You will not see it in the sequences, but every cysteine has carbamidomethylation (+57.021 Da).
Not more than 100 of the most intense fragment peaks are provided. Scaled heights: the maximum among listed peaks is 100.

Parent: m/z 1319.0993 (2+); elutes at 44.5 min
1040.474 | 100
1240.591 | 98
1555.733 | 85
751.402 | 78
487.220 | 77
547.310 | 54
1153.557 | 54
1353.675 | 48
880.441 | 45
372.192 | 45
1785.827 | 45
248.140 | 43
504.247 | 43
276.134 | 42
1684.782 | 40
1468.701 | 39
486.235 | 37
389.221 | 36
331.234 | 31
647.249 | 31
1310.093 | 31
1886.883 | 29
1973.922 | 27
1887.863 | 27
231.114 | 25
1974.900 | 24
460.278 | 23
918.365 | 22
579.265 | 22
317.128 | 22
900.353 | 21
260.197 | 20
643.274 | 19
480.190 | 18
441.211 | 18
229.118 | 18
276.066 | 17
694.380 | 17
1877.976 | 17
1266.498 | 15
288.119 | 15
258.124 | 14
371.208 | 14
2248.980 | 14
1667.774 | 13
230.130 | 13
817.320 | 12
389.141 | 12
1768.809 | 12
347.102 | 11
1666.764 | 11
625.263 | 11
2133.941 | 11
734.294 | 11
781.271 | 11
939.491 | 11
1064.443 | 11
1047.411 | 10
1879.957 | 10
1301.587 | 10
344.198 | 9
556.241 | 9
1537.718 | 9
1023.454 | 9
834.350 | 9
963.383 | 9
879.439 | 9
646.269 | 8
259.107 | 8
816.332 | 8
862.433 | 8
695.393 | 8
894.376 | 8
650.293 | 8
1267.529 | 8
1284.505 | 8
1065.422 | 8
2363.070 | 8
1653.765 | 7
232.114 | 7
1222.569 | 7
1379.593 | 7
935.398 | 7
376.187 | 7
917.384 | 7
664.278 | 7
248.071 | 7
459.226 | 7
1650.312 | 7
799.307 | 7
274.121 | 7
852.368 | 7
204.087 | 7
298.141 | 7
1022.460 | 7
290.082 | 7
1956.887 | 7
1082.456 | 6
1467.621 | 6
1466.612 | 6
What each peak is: y2 +LK = 260.197, y3 +A = 331.234, y4 +E = 460.278, y5 +S = 547.310, y6 +F = 694.380, y7 +G = 751.402, y8 +E = 880.441, y9 +C = 1040.474, y10 +L = 1153.557, y11 +S = 1240.591, y12 +L = 1353.675, y13 +D = 1468.701, y14 +S = 1555.733, y15 +Q[Deamidated] = 1684.782, y16 +T = 1785.827, y17 +T = 1886.883, y18 +S = 1973.922, y19 +C = 2133.941, y20 +D = 2248.980, b2 +QF = 276.134, b3 +L = 389.221, b4 +D = 504.247, b5 +C = 664.278, b7 +ST = 852.368, b9 +TQ[Deamidated] = 1082.456, b11 +SD = 1284.505, y8-H2O = 862.433, y9-H2O = 1022.460, y9-NH3 = 1023.454, y11-H2O = 1222.569, y14-H2O = 1537.718, y15-H2O = 1666.764, y16-NH3 = 1768.809, y18-NH3 = 1956.887, b2-H2O = 258.124, b2-NH3 = 259.107, b3-H2O = 371.208, b3-NH3 = 372.192, b4-H2O = 486.235, b4-NH3 = 487.220, b5-H2O = 646.269, b5-NH3 = 647.249, b7-H2O = 834.350, b8-H2O = 935.398, b9-H2O = 1064.443, b9-NH3 = 1065.422, b11-H2O = 1266.498, b12-H2O = 1379.593, b13-H2O = 1466.612, a2 = 248.140, parent-H2O++ = 1310.093, internal LD = 229.118, internal CS = 248.071, internal LC = 274.121, internal DC = 276.066, internal SEA = 288.119, internal CE = 290.082, internal CEG = 347.102, internal FLD = 376.187, b13-H2O iso1 = 1467.621, y15-H2O iso1 = 1667.774
Best match: QFLDCSTTQ[Deamidated]SDLSLCEGFSEALK
Probability: 0.90
Modifications: deamidation on Q9
Molecular formula: C111H173N27O43S2
Theoretical neutral mass: 2636.1622 Da
Backbone bonds with an ion: 20 of 22
Residues the ladder does not order: Q1-F2, L22-K23

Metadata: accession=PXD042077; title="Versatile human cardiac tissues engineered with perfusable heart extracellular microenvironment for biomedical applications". Sample: Sus scrofa domesticus. Sample conditions: material: decellularized heart extracellular matrix hydrogel. The digest was prepared with trypsin. Mass spectrometer Q Exactive HF, fragmentation HCD.